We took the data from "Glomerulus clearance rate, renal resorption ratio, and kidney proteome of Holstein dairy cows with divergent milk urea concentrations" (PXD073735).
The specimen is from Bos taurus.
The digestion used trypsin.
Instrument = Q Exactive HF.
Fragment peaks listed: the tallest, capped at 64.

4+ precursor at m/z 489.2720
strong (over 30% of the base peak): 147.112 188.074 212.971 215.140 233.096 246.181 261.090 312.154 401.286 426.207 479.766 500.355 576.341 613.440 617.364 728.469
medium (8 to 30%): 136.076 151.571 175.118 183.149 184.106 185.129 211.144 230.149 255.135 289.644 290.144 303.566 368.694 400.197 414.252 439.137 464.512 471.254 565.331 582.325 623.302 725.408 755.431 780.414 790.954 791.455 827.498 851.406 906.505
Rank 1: MEIATKEPLNPIKQDVK
Est. probability: 99%
Modified residues: none; Formula: C86H148N22O27S; Precursor mass error: -0.8 ppm; Share of listed intensity explained: 41%; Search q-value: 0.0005; Protein's organism: Bos taurus; Stretches of unproven order: M1-E2, T5-E7, P8-N10, P11-I12, K13-D15
Matched peaks: 147.112 -> y1 | 233.096 -> a2 | 246.181 -> y2 | 261.090 -> b2 | 414.252 -> y7^2 | 471.254 -> y4-H2O | 565.331 -> y15^3 | 576.341 -> y10^2 | 582.325 -> int PIKQD | 617.364 -> y5 | 755.431 -> y13^2 | 790.954 -> y14^2 | 791.455 -> y14^2 isotope | 827.498 -> y7